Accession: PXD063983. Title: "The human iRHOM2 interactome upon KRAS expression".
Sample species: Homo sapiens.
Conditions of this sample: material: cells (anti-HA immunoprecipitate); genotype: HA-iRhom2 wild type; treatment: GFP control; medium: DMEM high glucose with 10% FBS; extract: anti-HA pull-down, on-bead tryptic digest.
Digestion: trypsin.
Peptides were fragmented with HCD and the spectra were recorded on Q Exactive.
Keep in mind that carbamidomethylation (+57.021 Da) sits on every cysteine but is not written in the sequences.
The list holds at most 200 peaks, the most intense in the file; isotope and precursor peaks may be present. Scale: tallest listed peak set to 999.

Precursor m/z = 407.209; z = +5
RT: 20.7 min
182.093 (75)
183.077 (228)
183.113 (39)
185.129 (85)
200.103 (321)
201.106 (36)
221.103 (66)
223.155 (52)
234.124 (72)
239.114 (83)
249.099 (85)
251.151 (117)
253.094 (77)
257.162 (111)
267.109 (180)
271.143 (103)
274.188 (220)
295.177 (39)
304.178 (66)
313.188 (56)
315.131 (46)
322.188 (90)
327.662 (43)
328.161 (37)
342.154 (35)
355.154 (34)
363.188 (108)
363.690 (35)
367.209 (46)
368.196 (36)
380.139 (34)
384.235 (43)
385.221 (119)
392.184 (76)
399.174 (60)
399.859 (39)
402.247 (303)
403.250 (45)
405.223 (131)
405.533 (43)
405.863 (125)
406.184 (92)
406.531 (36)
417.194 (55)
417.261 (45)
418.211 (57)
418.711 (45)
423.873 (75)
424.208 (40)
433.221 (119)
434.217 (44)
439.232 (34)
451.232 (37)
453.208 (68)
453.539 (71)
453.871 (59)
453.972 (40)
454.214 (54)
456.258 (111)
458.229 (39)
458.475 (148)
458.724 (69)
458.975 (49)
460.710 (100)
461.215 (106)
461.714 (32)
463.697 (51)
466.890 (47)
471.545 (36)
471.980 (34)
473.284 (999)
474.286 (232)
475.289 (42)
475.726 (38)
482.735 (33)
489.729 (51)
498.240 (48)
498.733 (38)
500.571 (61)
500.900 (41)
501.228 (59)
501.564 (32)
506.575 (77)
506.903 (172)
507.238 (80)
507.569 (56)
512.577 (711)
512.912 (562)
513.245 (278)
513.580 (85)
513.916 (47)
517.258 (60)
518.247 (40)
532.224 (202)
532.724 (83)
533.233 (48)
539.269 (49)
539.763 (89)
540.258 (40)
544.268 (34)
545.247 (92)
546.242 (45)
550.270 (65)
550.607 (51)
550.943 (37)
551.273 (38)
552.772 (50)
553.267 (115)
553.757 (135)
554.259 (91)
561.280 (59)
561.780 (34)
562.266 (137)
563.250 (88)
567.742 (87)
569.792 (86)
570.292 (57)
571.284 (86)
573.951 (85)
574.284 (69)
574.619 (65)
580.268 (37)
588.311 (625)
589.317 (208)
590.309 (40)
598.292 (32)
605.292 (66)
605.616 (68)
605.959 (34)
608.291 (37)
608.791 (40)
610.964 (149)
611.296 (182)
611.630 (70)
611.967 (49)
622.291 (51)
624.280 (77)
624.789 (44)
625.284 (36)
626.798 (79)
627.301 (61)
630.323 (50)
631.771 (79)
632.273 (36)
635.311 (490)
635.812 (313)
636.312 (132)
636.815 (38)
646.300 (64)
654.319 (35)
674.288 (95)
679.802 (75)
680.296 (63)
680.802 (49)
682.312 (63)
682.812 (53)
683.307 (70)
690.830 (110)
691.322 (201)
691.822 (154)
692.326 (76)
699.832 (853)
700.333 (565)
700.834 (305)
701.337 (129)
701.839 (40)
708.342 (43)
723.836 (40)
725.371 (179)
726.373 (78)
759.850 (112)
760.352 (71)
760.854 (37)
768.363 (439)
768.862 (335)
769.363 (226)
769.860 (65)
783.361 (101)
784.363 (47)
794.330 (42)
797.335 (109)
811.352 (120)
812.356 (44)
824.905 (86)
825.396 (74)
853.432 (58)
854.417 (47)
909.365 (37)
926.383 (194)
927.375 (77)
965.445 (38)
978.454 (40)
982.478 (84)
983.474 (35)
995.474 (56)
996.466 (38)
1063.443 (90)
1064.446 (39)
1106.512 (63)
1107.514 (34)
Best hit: LAQALHEMREQHDAQVR (99%)
Monoisotopic mass: 2031.0068 Da | Backbone bonds with an ion: 14 of 16 | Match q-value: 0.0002 | Species: Homo sapiens | Observed mass: 2031.009 Da | Order not shown by the fragments: L1-A2, V16-R17
Assignments: y2 +VR (274.19), y3 +Q (402.25), y4 +A (473.28), y5 +D (588.31), y6 +H (725.37), y6^2 (363.19), y7 +Q (853.43), y8 +E (982.48), y9^2 +R (569.79), y10^2 +M (635.31), y10^3 (423.87), y11^2 +E (699.83), y11^3 (466.89), y12^2 +H (768.36), y12^3 (512.58), y13^2 +L (824.91), y13^3 (550.27), y14^3 +A (573.95), b2 +LA (185.13), b3 +Q (313.19), b14^3 (544.27), y2-NH3 (257.16), y3-H2O (384.24), y3-NH3 (385.22), y4-NH3 (456.26), y5-NH3 (571.28), y6-NH3 (708.34), y7-H2O^2 (418.21), y8-NH3 (965.45), y8-H2O^2 (482.74), y9-NH3^2 (561.28), y10-NH3^2 (626.80), y11-H2O^2 (690.83), y11-NH3^2 (691.32), y12-NH3^2 (759.85), b3-H2O (295.18), internal AQ (200.10), internal LH-CO (223.16), internal HE-CO (239.11), internal HE-H2O (249.10), internal LH (251.15), internal HD (253.09), internal HE (267.11), internal AQA (271.14), internal DAQ (315.13), internal ALH (322.19), internal EMR (417.19), internal ALHE (451.23), internal REQH (551.27), internal AQ 13C (201.11), y6^2 13C (363.69), y3 13C (403.25), y7-H2O^2 13C (418.71), y10^3 13C (424.21), y4 13C (474.29), y4 13C2 (475.29), y12^3 13C (512.91), y12^3 13C2 (513.25), y12^3 13C3 (513.58), y13^3 13C (550.61), y13^3 13C2 (550.94), y9-NH3^2 13C (561.78), y9^2 13C (570.29), y14^3 13C (574.28), y14^3 13C2 (574.62), y5 13C (589.32), y10-NH3^2 13C (627.30), y10^2 13C (635.81), y10^2 13C2 (636.31), y10^2 13C3 (636.82), y11-NH3^2 13C (691.82), y11-NH3^2 13C2 (692.33), y11^2 13C (700.33), y11^2 13C2 (700.83), y11^2 13C3 (701.34), y6 13C (726.37), y12-NH3^2 13C (760.35), y12-NH3^2 13C2 (760.85), y12^2 13C (768.86), y12^2 13C2 (769.36), y12^2 13C3 (769.86), y8 13C (983.47)